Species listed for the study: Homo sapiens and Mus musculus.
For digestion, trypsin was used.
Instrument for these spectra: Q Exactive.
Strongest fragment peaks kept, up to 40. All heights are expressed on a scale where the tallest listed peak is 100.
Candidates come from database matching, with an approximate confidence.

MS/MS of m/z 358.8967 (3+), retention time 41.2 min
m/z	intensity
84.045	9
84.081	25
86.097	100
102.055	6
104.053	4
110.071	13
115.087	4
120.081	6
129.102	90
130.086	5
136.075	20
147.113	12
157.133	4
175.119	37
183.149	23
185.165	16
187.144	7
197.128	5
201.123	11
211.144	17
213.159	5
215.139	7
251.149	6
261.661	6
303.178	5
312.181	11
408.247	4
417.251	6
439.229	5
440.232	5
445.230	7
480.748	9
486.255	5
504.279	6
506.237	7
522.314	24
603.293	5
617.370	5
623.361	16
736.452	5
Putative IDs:
#1 IKPLTPLHR | very high, 99%
Modified residues: none
Calculated monoisotopic mass: 1073.6709 Da
Precursor mass error: -2.5 ppm
Explained intensity: 56%
Backbone bonds with an ion: 6 of 8
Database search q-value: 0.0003
From protein: Centrosome-associated protein 350 (CEP350, Q5VT06)
Species: Homo sapiens
Measured neutral mass: 1073.668 Da
Order not fixed by the main ion series: I1-K2, P6-L7
Annotation:
84.045	9	?
84.081	25	imm(K-NH3)
86.097	100	imm(L/I)
102.055	6	?
104.053	4	?
110.071	13	imm(H)
115.087	4	?
120.081	6	?
129.102	90	?
130.086	5	?
136.075	20	?
147.113	12	?
157.133	4	?
175.119	37	y1
183.149	23	PL-CO internal
185.165	16	?
187.144	7	LT-CO internal
197.128	5	LT-H2O internal
201.123	11	?
211.144	17	PL internal
213.159	5	?
215.139	7	LT internal
251.149	6	LH internal
261.661	6	y4++
303.178	5	y5-H2O++
312.181	11	y2
408.247	4	y7-H2O++
417.251	6	y7++
439.229	5	?
440.232	5	?
445.230	7	?
480.748	9	?
486.255	5	?
504.279	6	?
506.237	7	?
522.314	24	y4
603.293	5	?
617.370	5	?
623.361	16	y5
736.452	5	y6